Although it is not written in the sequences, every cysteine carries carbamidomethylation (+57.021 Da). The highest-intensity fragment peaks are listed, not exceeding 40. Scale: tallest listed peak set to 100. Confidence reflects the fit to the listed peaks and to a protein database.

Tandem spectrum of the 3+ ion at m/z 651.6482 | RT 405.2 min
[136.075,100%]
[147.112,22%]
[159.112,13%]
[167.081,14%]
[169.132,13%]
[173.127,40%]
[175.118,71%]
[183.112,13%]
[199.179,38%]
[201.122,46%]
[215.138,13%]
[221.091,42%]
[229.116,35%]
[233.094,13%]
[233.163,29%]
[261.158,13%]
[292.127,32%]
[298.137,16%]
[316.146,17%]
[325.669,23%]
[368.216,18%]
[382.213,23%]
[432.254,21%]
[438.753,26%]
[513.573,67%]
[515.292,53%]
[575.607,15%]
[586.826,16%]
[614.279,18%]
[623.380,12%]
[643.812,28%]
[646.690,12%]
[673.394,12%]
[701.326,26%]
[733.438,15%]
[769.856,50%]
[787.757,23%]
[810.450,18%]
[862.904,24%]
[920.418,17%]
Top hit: IDSVHDFENFAEAFRR, 0.90
Mods: none
Elemental formula: C87H125N25O27
Monoisotopic mass: 1951.9177 Da
Error: +2.6 ppm
Matched intensity: 31%
Backbone bonds with an ion: 7 of 15
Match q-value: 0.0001
Residues whose order the peaks leave open: F7-R15
Peak labels: y_1 at 175.118, a_2 at 201.122, b_2 at 229.116, b_3-H2O at 298.137, b_3 at 316.146, y_14+++ at 575.607, y_10++ at 643.812, y_11++ at 701.326, y_12++ at 769.856, y_14++ at 862.904, y_15++ at 920.418

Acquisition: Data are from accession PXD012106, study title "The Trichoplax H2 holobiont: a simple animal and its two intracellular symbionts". The sample was prepared from Trichoplax sp. H2. The proteins were cleaved with trypsin. Instrument = Q Exactive; fragmentation = HCD.